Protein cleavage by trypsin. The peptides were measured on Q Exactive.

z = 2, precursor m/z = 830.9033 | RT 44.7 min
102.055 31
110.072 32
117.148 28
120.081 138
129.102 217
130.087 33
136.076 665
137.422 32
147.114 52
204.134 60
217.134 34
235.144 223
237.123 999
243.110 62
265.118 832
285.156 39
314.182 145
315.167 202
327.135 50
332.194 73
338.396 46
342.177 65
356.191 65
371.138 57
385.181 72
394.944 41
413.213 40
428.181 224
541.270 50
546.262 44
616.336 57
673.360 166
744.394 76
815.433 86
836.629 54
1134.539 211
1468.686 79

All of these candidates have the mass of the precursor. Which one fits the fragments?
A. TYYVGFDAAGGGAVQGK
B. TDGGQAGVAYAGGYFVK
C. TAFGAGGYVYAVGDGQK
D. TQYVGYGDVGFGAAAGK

A, sequence TYYVGFDAAGGGAVQGK. Matching b and y ions: 10 for A, 1 for B, 2 for C and 2 for D.

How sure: confident
Fragment assignments:
- y1, 147.114
- y2, 204.134
- y3, 332.194
- y7, 616.336
- y8, 673.360
- y9, 744.394
- y10, 815.433
- y13, 1134.539
- b2, 265.118
- b3, 428.181
- y1-H2O, 129.102
- y1-NH3, 130.087
- y3-H2O, 314.182
- y3-NH3, 315.167
- a2, 237.123
- int. AGGG, 243.110
- int. VQG, 285.156
- int. YY, 327.135
- int. GAVQ, 356.191
- immonium F, 120.081
- immonium Y, 136.076